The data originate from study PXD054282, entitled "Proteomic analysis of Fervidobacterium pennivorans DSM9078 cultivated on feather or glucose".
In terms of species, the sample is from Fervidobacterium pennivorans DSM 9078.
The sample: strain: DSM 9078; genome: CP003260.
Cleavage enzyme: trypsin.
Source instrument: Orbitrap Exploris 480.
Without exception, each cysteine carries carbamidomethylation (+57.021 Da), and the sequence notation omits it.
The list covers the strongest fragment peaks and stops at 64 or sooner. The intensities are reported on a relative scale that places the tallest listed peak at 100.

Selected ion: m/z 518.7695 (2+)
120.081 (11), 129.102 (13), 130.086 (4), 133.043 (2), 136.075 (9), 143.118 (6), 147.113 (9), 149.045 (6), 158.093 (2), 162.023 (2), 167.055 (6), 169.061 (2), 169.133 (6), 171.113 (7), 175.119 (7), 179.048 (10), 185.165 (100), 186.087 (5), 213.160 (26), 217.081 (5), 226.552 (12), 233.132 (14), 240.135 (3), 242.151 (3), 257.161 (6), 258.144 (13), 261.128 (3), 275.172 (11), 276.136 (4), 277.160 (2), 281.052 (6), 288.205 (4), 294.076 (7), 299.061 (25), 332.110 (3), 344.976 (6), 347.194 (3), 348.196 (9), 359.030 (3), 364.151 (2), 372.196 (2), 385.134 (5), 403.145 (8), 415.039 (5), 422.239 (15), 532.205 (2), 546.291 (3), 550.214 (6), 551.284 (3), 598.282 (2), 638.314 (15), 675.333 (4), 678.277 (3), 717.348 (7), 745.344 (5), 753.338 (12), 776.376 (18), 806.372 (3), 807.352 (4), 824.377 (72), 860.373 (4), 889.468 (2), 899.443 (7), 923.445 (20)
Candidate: IVADSEFQK, very high
PTMs: none | Calculated monoisotopic mass: 1035.5237 Da | Explained intensity: 61% | Bonds covered: 8 of 8
Annotated peaks: imm. F 120.081; y_1-H2O 129.102; y_1-NH3 130.086; internal-VA-CO 143.118; y_1 147.113; internal-VA 171.113; a_2 185.165; b_2 213.160; internal-SE 217.081; y_2-H2O 257.161; y_2-NH3 258.144; y_2 275.172; internal-FQ 276.136; internal-DSE 332.110; internal-SEF 364.151; internal-ADSE 403.145; y_3 422.239; y_4 551.284; y_5 638.314; y_6 753.338; y_7-H2O 806.372; y_7-NH3 807.352; y_7 824.377; y_8 923.445